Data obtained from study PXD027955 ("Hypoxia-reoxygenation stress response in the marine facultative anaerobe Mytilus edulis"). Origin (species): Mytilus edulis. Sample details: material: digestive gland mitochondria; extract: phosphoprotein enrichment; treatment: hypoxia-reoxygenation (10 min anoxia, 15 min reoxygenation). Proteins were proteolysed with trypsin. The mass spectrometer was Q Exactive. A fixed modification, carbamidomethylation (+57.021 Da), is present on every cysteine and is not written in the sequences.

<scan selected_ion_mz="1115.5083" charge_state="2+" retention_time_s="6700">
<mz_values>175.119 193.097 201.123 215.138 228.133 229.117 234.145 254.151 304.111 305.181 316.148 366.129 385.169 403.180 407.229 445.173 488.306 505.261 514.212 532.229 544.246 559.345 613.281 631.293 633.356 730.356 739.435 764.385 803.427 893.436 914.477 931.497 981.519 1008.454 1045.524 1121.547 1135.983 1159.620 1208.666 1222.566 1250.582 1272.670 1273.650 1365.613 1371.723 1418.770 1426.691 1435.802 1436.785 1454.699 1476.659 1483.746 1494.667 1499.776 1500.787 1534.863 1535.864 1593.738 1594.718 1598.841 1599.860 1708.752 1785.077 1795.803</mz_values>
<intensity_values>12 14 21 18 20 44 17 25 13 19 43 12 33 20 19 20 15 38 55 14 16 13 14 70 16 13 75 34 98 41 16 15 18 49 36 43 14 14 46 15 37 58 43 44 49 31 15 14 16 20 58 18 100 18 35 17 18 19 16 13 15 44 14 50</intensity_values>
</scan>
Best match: LTGYSDVEDELDEMKAEASK - confident, 99%
Mods: none
Monoisotopic mass: 2228.9995 Da
Matched intensity: 35%
Bonds covered: 15 of 19
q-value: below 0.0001
Residues whose order the peaks leave open: L1-T2, G3-Y4, A16-E17, S19-K20
Ions assigned:
y13 1494.667
y13-H2O 1476.659
y16 1795.803
y9 1008.454
y15 1708.752
y12 1365.613
y10 1121.547
y8 893.436
y5 505.261
y11 1250.582
y7 764.385
b3-H2O 254.151
y3 305.181
y14 1593.738
b2 215.138
y2 234.145
y6 633.356
int. YSD 366.129